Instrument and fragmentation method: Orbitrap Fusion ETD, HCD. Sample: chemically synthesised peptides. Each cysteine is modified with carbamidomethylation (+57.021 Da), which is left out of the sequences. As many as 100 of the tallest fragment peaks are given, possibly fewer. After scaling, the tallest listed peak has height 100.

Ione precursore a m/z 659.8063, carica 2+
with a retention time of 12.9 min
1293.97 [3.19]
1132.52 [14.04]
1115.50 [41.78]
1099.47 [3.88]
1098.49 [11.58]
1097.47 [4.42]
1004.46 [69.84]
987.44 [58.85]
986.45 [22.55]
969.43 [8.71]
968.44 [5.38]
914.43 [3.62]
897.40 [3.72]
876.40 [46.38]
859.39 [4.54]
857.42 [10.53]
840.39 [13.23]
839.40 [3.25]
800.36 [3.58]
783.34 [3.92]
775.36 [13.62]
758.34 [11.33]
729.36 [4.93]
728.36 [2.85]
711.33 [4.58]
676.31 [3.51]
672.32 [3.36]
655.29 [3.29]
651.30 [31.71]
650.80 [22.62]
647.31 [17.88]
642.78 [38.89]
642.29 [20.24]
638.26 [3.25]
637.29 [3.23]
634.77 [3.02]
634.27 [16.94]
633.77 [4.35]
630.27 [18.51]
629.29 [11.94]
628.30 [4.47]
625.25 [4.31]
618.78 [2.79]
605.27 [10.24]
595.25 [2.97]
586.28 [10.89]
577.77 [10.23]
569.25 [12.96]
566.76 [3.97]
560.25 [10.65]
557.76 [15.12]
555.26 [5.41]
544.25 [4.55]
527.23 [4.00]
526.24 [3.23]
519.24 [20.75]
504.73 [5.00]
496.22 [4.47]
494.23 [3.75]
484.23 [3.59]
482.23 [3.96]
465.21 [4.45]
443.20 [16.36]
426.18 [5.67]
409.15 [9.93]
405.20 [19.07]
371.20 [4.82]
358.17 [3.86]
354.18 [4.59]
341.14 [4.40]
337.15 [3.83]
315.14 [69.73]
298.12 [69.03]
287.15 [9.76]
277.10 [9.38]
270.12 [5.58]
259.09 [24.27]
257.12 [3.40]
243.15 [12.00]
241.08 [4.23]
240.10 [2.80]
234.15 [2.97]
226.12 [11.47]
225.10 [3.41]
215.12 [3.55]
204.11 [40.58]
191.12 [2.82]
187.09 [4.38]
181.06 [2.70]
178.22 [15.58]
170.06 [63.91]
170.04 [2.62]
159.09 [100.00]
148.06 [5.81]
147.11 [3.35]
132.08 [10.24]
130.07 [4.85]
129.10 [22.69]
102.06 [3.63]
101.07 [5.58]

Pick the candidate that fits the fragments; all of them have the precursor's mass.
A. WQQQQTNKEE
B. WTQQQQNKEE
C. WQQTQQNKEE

C, WQQTQQNKEE. Matched b and y ions per candidate: 13 for A, 13 for B and 17 for C.

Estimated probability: 0.99
Assigned peaks: 148.06 (y1), 277.10 (y2), 405.20 (y3), 519.24 (y4), 647.31 (y5), 775.36 (y6), 876.40 (y7), 1004.46 (y8), 1132.52 (y9), 566.76 (y9^2), 315.14 (b2), 443.20 (b3), 544.25 (b4), 672.32 (b5), 800.36 (b6), 914.43 (b7), 586.28 (b9^2), 259.09 (y2-H2O), 629.29 (y5-H2O), 630.27 (y5-NH3), 758.34 (y6-NH3), 859.39 (y7-NH3), 986.45 (y8-H2O), 987.44 (y8-NH3), 494.23 (y8-NH3^2), 1115.50 (y9-NH3), 557.76 (y9-H2O^2), 298.12 (b2-NH3), 426.18 (b3-NH3), 526.24 (b4-H2O), 527.23 (b4-NH3), 655.29 (b5-NH3), 783.34 (b6-NH3), 897.40 (b7-NH3), 577.77 (b9-NH3^2), 287.15 (a2), 650.80 (precursor-H2O^2), 651.30 (precursor-NH3^2), 243.15 (NK internal), 257.12 (QQ internal), 358.17 (QQT internal), 371.20 (QNK internal), 101.07 (Imm-Q), 102.06 (Imm-E), 159.09 (Imm-W)